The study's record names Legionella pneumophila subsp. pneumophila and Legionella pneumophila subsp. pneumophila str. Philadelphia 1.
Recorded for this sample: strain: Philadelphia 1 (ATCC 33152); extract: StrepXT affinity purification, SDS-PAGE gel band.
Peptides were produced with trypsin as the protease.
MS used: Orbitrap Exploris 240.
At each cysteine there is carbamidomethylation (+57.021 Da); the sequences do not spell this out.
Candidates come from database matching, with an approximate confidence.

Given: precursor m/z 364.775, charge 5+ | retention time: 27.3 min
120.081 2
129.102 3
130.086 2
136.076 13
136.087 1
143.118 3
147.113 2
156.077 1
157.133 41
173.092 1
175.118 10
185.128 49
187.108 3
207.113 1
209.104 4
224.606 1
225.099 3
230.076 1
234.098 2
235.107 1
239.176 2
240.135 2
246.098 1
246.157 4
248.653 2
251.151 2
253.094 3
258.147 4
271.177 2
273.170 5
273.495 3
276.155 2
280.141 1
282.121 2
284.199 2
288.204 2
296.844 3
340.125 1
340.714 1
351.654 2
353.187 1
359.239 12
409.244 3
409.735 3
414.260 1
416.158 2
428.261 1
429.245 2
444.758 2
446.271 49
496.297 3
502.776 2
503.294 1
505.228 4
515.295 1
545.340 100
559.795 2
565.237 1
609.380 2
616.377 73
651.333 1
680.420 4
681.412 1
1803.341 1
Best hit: SDHYAENDAHALHLAR (high)
Mods: none
Molecular formula: C77H114N26O26
Theoretical neutral mass: 1818.8398 Da
Bond coverage: 9 of 15
Protein match: Propionyl CoA carboxylase beta subunit (lpg1827, Q5ZUH1)
Position in protein: 245-260
Species: Legionella pneumophila
Peaks accounted for:
Y immonium: 136.076
y_1: 175.118
y_2: 246.157
y_4++: 248.653
y_7+++: 273.170
y_8+++: 296.844
b_3: 340.125
y_6++: 340.714
y_3: 359.239
y_7++: 409.244
y_8++: 444.758
y_4: 496.297
y_5: 609.380
y_6: 680.420